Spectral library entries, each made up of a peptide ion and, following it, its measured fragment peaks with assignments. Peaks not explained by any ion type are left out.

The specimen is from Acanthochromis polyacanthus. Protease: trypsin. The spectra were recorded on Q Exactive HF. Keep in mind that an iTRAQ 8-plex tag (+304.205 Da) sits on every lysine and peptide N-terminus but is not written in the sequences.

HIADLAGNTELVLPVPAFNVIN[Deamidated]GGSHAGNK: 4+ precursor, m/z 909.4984
110.072	21 [H immonium]
141.103	17 [internal PA-CO]
169.097	24 [internal PA]
169.133	33 [internal PV-CO]
197.128	22 [internal PV]
305.210	18 [cleaved tag]
316.165	19 [internal PAF]
430.208	23 [internal PAFN]
442.270	24 [b1]
451.316	27 [y1]
463.272	18 [b6²⁺]
529.277	36 [internal PAFNV]
548.805	34 [b8²⁺]
555.354	20 [b2]
590.324	42 [b9-H2O²⁺]
599.329	39 [b9²⁺]
622.381	26 [y3]
654.845	45 [b10-H2O²⁺]
663.850	100 [b10²⁺]
693.418	16 [y4]
711.884	18 [b11-NH3²⁺]
720.393	42 [b11²⁺]
741.419	19 [b4]
854.501	16 [b5]
894.470	48 [y15²⁺]
925.540	25 [b6]
992.535	15 [y17²⁺]
1031.552	34 [y8]
1096.602	17 [b8]
1146.579	34 [y9]
1259.664	22 [y10]
ID confidence: almost certain